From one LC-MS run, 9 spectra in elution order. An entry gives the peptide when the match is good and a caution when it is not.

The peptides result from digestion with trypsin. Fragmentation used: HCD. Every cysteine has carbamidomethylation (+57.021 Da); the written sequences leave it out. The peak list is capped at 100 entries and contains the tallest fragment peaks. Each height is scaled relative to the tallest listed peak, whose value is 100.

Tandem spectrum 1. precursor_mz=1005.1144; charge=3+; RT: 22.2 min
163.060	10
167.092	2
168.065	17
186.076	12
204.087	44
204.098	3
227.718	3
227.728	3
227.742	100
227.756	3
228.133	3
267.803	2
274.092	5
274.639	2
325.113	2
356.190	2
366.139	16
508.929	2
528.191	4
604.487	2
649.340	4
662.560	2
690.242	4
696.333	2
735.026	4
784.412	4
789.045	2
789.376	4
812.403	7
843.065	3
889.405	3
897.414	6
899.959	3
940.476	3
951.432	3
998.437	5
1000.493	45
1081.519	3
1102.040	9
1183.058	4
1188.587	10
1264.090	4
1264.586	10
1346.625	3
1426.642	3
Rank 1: VQQVGHYPPAN(HexNAc2Hex5)SSLGSR - good
Explained intensity: 51%
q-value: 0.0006
Observed mass: 3012.321 Da
Fragment annotation:
1000.493  Y1 2+
204.087  oxonium HexNAc
168.065  oxonium HexNAc-2H2O
366.139  oxonium HexHexNAc
186.076  oxonium HexNAc-H2O
1264.586  Y4 2+ M+1
1102.040  Y2 2+
812.403  b7
784.412  a7
528.191  oxonium Hex2HexNAc
1183.058  Y3 2+
735.026  Y2 3+
1264.090  Y4 2+
649.340  b6
789.376  Y3 3+ M+1
843.065  Y4 3+
228.133  b2
356.190  b3
789.045  Y3 3+

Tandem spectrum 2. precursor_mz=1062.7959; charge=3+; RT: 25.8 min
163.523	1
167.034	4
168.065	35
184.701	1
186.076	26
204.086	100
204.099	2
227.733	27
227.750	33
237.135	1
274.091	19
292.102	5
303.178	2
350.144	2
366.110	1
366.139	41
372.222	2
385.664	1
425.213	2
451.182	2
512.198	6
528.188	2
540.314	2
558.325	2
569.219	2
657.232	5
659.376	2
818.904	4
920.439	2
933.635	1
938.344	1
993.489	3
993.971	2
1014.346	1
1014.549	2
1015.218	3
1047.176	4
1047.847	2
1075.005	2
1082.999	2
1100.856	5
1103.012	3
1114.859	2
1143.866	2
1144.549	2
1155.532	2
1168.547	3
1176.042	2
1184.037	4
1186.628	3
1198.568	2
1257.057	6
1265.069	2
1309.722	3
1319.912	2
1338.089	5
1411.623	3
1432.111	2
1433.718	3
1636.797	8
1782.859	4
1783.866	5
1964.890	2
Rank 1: YTADPNITSVGPAK plus an N-glycan near 1753 Da; its composition is open - good
Observed mass: 3185.366 Da
Fragment annotation:
204.086  oxonium HexNAc
366.139  oxonium HexHexNAc
168.065  oxonium HexNAc-2H2O
186.076  oxonium HexNAc-H2O
1636.797  Y1
512.198  oxonium HexHexNAcFuc
1783.866  Y1+Fuc M+1
818.904  Y1 2+
1782.859  Y1+Fuc
993.489  Y2+Fuc 2+
1433.718  Y0
372.222  y4
659.376  y7
1198.568  b12-H2O
451.182  b4
920.439  Y2 2+
558.325  y6
540.314  y6-H2O
528.188  oxonium Hex2HexNAc

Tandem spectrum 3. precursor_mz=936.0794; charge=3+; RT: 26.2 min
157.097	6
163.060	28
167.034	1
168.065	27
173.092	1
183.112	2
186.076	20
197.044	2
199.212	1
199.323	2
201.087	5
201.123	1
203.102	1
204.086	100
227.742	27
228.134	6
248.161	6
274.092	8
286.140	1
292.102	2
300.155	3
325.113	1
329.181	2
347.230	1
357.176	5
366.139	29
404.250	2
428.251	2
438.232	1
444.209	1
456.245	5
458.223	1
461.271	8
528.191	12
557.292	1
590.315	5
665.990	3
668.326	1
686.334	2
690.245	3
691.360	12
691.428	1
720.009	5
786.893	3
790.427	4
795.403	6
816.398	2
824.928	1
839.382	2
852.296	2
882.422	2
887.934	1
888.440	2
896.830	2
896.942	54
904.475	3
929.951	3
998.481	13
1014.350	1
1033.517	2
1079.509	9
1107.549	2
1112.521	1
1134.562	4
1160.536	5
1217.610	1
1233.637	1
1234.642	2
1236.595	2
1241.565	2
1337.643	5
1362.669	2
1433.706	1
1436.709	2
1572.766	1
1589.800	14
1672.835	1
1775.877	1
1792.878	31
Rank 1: GVAEVTENVTEGGVTK carrying about 1216 Da of N-glycan of unsettled composition - good
Observed mass: 2805.216 Da
Fragment annotation:
204.086  oxonium HexNAc
896.942  Y1 2+
1792.878  Y1
366.139  oxonium HexHexNAc
168.065  oxonium HexNAc-2H2O
186.076  oxonium HexNAc-H2O
1589.800  Y0
998.481  Y2 2+
691.360  y7
528.191  oxonium Hex2HexNAc
1079.509  Y3 2+
461.271  y5
795.403  Y0 2+
248.161  y2
157.097  b2
228.134  b3
357.176  b4
201.087  internal AE
1160.536  Y4 2+
590.315  y6
720.009  Y3 3+
456.245  b5
1134.562  y11
790.427  y8
665.990  Y2 3+
300.155  internal VAE
904.475  y9
1241.565  Y5 2+
428.251  a5
1033.517  y10
329.181  a4
686.334  b7
1362.669  y13
1234.642  y12 M+1
404.250  y4
183.112  internal VT-H2O
882.422  b9-NH3
557.292  b6
347.230  y3
201.123  internal VT
444.209  internal VTEN
1433.706  y14
173.092  internal AE-CO
1233.637  y12
438.232  b5-H2O
668.326  b7-H2O

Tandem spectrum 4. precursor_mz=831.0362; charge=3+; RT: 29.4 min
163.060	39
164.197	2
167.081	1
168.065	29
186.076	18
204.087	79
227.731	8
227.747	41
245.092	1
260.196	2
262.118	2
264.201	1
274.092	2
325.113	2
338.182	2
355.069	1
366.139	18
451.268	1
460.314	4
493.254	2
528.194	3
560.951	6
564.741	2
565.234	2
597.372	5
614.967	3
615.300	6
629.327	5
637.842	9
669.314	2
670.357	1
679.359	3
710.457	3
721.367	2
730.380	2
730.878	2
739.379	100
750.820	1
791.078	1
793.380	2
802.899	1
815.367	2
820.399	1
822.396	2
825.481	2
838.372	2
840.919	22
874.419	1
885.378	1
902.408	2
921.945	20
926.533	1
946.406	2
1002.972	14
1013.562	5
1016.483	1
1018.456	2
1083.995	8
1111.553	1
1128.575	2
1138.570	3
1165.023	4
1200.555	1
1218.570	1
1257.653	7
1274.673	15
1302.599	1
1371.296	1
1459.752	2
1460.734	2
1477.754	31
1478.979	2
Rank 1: FN(HexNAc2Hex5)STDIHSIIK - good
Explained intensity: 73%
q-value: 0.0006
Observed mass: 2490.087 Da
Fragment annotation:
739.379  Y1 2+
204.087  oxonium HexNAc
1477.754  Y1
168.065  oxonium HexNAc-2H2O
840.919  Y2 2+
921.945  Y3 2+
366.139  oxonium HexHexNAc
186.076  oxonium HexNAc-H2O
1274.673  Y0
1002.972  Y4 2+
637.842  Y0 2+
1083.995  Y5 2+
560.951  Y2 3+
615.300  Y3 3+ M+1
1013.562  y9
597.372  y5
460.314  y4
528.194  oxonium Hex2HexNAc
614.967  Y3 3+
710.457  y6
260.196  y2
1128.575  b10
338.182  internal IHS
262.118  b2
902.408  b8
815.367  b7
493.254  Y1 3+
565.234  b5
825.481  y7
926.533  y8
245.092  b2-NH3
451.268  internal IHSI
1111.553  b10-NH3
885.378  b8-NH3

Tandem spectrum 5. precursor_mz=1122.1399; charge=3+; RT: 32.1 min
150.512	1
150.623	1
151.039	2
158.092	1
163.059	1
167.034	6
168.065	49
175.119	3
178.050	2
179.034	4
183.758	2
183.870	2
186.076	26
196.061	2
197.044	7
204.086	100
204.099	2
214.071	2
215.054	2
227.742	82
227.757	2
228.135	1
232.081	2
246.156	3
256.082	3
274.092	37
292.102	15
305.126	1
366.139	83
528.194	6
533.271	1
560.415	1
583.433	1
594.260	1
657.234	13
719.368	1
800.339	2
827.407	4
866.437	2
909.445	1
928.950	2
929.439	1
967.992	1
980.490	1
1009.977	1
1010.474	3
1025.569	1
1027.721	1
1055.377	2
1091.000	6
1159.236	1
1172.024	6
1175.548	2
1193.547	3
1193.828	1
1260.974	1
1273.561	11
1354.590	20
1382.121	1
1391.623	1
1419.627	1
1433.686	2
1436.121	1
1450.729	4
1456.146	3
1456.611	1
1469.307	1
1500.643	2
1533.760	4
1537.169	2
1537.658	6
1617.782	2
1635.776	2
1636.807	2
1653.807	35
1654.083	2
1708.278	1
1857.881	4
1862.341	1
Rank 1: SLGNVN(HexNAc4Hex5NeuAc1)FSVSAEAR - good
Explained intensity: 64%
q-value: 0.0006
Observed mass: 3363.398 Da
Fragment annotation:
204.086  oxonium HexNAc
366.139  oxonium HexHexNAc
168.065  oxonium HexNAc-2H2O
274.092  oxonium NeuAc-H2O
1653.807  Y1
186.076  oxonium HexNAc-H2O
292.102  oxonium NeuAc
657.234  oxonium HexHexNAcNeuAc
1091.000  Y4 2+
528.194  oxonium Hex2HexNAc
1172.024  Y5 2+
827.407  Y1 2+
1450.729  Y0
246.156  y2
175.119  y1
1010.474  Y3 2+ M+1
866.437  y8
928.950  Y2 2+
158.092  y1-NH3
719.368  y7
1009.977  Y3 2+
533.271  y5

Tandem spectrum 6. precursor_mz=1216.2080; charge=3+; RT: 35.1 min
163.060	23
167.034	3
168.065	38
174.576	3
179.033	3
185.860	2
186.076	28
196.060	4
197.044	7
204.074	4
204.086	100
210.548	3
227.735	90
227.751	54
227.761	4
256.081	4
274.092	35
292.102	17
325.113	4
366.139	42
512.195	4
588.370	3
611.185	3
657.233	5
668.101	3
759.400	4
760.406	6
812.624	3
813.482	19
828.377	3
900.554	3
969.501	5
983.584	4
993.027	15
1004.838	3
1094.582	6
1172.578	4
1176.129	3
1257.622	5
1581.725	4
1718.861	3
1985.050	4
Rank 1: no confident match
Observed mass: 3645.602 Da

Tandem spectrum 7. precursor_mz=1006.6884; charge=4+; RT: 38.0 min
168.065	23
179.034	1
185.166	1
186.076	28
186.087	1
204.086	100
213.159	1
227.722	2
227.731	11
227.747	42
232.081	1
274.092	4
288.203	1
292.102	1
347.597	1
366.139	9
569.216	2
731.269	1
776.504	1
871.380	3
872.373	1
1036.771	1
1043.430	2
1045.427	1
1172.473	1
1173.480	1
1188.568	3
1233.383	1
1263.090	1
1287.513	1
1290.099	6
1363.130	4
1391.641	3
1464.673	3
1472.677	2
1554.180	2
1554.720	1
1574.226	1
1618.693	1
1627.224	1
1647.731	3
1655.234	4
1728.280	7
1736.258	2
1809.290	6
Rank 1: VLTLANFTTKDEGDYMCELR plus an N-glycan near 1648 Da; its composition is open - good
Observed mass: 4022.724 Da
Fragment annotation:
204.086  oxonium HexNAc
186.076  oxonium HexNAc-H2O
168.065  oxonium HexNAc-2H2O
366.139  oxonium HexHexNAc
1290.099  Y1 2+
1363.130  Y1+Fuc 2+
1464.673  Y2+Fuc 2+
1391.641  Y2 2+
871.380  y6
1188.568  Y0 2+
1472.677  Y3 2+
1043.430  y8
186.087  internal AN
1173.480  y9 M+1
1172.473  y9
213.159  b2
288.203  y2
185.166  a2

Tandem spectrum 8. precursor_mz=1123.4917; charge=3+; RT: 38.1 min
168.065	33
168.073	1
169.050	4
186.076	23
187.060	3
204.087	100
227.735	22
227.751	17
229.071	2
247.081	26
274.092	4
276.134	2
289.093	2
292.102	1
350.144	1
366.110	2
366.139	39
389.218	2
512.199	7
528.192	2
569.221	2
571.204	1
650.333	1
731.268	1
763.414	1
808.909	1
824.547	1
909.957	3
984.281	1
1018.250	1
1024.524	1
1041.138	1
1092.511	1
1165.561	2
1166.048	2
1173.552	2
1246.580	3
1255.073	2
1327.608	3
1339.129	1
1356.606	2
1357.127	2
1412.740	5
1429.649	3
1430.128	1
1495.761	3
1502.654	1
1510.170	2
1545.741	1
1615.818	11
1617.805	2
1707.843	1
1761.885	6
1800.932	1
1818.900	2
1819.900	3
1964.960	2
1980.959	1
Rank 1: FQLLNFSSSELK plus an N-glycan near 1956 Da; its composition is open - good
Observed mass: 3367.453 Da
Fragment annotation:
204.087  oxonium HexNAc
366.139  oxonium HexHexNAc
168.065  oxonium HexNAc-2H2O
186.076  oxonium HexNAc-H2O
1615.818  Y1
512.199  oxonium HexHexNAcFuc
1761.885  Y1+Fuc
1412.740  Y0
1819.900  Y2 M+1
909.957  Y2 2+
528.192  oxonium Hex2HexNAc
1818.900  Y2
276.134  b2
389.218  b3
1964.960  Y2+Fuc
1980.959  Y3
650.333  y6
763.414  b6

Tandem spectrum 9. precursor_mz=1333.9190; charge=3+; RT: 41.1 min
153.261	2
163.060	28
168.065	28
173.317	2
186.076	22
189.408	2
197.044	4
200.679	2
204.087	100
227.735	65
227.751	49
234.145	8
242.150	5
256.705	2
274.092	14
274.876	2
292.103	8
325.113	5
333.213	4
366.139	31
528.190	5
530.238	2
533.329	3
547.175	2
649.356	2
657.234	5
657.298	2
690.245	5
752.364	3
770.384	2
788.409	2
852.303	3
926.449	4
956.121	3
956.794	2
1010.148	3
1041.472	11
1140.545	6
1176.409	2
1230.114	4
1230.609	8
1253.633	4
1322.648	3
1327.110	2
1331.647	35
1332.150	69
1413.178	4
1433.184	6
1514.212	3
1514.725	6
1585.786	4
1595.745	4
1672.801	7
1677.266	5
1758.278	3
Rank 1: IQFGGANVSGFQIVDYDDSLVSK with an N-glycan of about 1541 Da, composition not settled - good
Observed mass: 3998.735 Da
Fragment annotation:
204.087  oxonium HexNAc
1332.150  Y1 2+ M+1
1331.647  Y1 2+
366.139  oxonium HexHexNAc
168.065  oxonium HexNAc-2H2O
186.076  oxonium HexNAc-H2O
1041.472  y9
1230.609  Y0 2+ M+1
234.145  y2
1672.801  y15
1140.545  y10
1514.725  Y3 2+ M+1
1433.184  Y2 2+
528.190  oxonium Hex2HexNAc
242.150  b2
1230.114  Y0 2+
926.449  y8
1585.786  y14
1253.633  y11
333.213  y3
533.329  y5
1514.212  Y3 2+
770.384  b8-NH3